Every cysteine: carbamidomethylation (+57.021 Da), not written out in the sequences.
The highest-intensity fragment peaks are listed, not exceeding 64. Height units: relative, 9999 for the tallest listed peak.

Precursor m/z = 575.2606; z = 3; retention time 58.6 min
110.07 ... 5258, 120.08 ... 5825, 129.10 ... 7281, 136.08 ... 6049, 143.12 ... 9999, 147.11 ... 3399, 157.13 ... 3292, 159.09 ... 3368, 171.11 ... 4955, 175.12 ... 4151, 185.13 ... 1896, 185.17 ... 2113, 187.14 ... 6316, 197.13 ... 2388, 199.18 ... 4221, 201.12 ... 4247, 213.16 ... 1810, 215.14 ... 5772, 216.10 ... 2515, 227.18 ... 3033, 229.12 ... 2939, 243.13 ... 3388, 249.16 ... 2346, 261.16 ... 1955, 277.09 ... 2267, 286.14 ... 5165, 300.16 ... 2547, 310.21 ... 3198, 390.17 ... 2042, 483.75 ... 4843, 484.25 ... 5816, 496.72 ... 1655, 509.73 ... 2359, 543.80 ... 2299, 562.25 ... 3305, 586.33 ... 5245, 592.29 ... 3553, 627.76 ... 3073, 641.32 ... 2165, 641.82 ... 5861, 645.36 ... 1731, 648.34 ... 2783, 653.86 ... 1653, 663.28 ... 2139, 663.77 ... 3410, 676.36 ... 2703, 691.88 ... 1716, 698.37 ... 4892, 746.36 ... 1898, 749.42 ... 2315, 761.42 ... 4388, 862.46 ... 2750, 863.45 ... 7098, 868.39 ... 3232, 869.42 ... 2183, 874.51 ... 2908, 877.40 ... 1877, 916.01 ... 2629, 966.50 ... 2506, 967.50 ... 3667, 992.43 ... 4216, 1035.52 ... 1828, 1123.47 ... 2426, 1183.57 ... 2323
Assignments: {"143.12": "a2", "171.11": "b2", "175.12": "y1", "286.14": "b3", "300.16": "internal DIA", "496.72": "y8^2", "562.25": "y9^2", "586.33": "y5", "627.76": "y10^2", "663.28": "y11^2", "746.36": "y6", "877.40": "y7", "992.43": "y8", "1123.47": "y9"}
What it could be:
#1 GLDIAMMDMCPGEKR	99%
Modifications: only the fixed ones; Chemical formula: C69H118N20O23S4; Calculated monoisotopic mass: 1722.7562 Da; Matched intensity: 24%; Cleavages seen: 10 of 14; Protein match: Peptidyl-prolyl cis-trans isomerase FKBP7 (Fkbp7, O54998); Residues: 91-105; Organism: Mus musculus; Neutral mass: 1722.760 Da; Order not fixed by the main ion series: G1-L2, P11-K14

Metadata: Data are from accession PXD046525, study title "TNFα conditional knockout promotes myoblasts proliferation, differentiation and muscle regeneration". The origin of the sample is Mus musculus. Recorded for this sample: material: primary myoblasts; genotype: floxed control (Tnf flox); time: 2 days differentiation; extract: cytoplasmic protein fraction. The digest was prepared with trypsin. Fragment spectra were generated by HCD and measured on Orbitrap Exploris 480.